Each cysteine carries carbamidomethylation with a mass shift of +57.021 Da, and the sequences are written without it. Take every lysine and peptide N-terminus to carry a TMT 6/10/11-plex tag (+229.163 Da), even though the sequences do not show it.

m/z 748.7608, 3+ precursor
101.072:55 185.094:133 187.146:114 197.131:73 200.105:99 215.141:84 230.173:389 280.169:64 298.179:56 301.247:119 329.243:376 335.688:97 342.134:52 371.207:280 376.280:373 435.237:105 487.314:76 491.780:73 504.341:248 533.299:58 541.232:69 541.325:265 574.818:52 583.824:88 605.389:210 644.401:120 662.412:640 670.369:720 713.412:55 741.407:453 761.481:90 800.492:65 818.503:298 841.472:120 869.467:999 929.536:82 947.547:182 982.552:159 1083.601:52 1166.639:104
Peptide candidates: {"VPDEAQITTIEGVGTQK": 0.99}
Modified residues: only the fixed ones | Chemical formula: C92[13C]8H168N22[15N]2O33 | Neutral mass: 2243.261 Da | Residues the ladder does not order: P2-D3, T9-I10
Marked peaks:
101.072 55 immonium Q
185.094 133 none
187.146 114 internal IT-28
197.131 73 internal IT-18
200.105 99 internal AQ
215.141 84 internal IT
230.173 389 intact tag
280.169 64 none
298.179 56 none
301.247 119 a1
329.243 376 b1
335.688 97 none
342.134 52 internal PDE
371.207 280 none
376.280 373 y1
435.237 105 none
487.314 76 y2-17
491.780 73 none
504.341 248 y2
533.299 58 none
541.232 69 internal PDEAQ
541.325 265 b3
574.818 52 none
583.824 88 none
605.389 210 y3
644.401 120 y4-18
662.412 640 y4
670.369 720 b4
713.412 55 a5
741.407 453 b5
761.481 90 y5
800.492 65 y6-18
818.503 298 y6
841.472 120 a6
869.467 999 b6
929.536 82 y7-18
947.547 182 y7
982.552 159 b7
1083.601 52 b8
1166.639 104 b9-18

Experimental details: Sample source (organism): Desulfitobacterium hafniense DCB-2. Sample conditions: strain: DCB-2; material: cells; extract: OFF-Gel peptide fraction; fraction: 01. Cleavage enzyme: trypsin. Instrument: Orbitrap Fusion Lumos (fragmentation by HCD).